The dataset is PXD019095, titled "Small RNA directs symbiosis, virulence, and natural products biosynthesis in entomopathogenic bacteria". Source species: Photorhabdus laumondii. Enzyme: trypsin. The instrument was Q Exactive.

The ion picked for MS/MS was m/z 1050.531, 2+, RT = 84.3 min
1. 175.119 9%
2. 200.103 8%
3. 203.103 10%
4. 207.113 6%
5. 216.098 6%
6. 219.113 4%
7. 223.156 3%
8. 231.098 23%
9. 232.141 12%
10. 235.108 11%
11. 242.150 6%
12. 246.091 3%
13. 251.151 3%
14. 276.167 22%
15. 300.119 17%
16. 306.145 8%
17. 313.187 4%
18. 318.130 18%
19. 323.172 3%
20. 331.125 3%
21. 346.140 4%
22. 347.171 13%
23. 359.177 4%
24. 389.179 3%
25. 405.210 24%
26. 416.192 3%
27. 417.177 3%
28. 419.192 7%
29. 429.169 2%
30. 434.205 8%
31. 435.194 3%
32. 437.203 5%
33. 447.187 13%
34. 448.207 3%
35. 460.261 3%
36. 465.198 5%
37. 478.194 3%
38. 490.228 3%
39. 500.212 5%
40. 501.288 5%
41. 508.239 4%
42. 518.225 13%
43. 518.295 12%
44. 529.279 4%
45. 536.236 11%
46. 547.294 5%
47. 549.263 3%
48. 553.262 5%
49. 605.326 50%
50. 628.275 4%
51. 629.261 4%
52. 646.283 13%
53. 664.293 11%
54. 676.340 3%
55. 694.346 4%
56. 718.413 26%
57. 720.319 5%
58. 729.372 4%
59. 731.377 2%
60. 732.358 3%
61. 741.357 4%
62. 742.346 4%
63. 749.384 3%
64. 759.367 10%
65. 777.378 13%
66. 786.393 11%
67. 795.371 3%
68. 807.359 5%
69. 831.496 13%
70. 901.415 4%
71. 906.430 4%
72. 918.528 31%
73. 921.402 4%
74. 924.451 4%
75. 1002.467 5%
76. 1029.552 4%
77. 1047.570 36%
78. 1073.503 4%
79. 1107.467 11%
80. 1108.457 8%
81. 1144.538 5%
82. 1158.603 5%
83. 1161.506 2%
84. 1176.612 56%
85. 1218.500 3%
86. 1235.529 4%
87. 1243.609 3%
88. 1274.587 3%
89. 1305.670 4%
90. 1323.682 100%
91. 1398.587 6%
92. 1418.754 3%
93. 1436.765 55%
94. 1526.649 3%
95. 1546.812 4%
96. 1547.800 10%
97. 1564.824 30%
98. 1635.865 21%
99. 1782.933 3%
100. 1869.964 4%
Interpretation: TESFAQLFEESLLSIETR
Certainty: 99%
Explained intensity: 78%
Backbone bonds with an ion: 16 of 17
Taxon: Photorhabdus laumondii
Residues whose order the peaks leave open: T1-E2
Labelled peaks:
- 1323.68: y(11)+
- 1176.61: y(10)+
- 1436.77: y(12)+
- 605.33: y(5)+
- 1047.57: y(9)+
- 918.53: y(8)+
- 1564.82: y(13)+
- 718.41: y(6)+
- 405.21: y(3)+
- 231.10: b(2)+
- 276.17: y(2)+
- 1635.87: y(14)+
- 318.13: b(3)+
- 300.12: b(3)-H2O+
- 777.38: b(7)+
- 831.50: y(7)+
- 518.23: b(5)-H2O+
- 646.28: b(6)-H2O+
- 447.19: b(4)-H2O+
- 347.17: int. FAQ
- 518.30: y(4)+
- 536.24: b(5)+
- 235.11: int. SF
- 664.29: b(6)+
- 759.37: b(7)-H2O+
- 203.10: a(2)+
- 1547.80: y(13)-NH3+
- 175.12: y(1)+
- 434.21: int. SFAQ
- 306.15: int. SFA
- 200.10: int. AQ
- 207.11: int. SF-CO
- 242.15: int. QL
- 437.20: a(4)+
- 1158.60: y(10)-H2O+
- 465.20: b(4)+
- 313.19: int. AQL
- 1546.81: y(13)-H2O+
- 1305.67: y(11)-H2O+
- 1029.55: y(9)-H2O+
- 1869.96: y(16)+
- 906.43: b(8)-H2O+
- 508.24: a(5)+
- 219.11: int. FA
- 924.45: b(8)+
- 460.26: int. FAQL
- 1782.93: y(15)+
- 435.19: int. ESFA
- 1418.75: y(12)-H2O+
- 749.38: a(7)+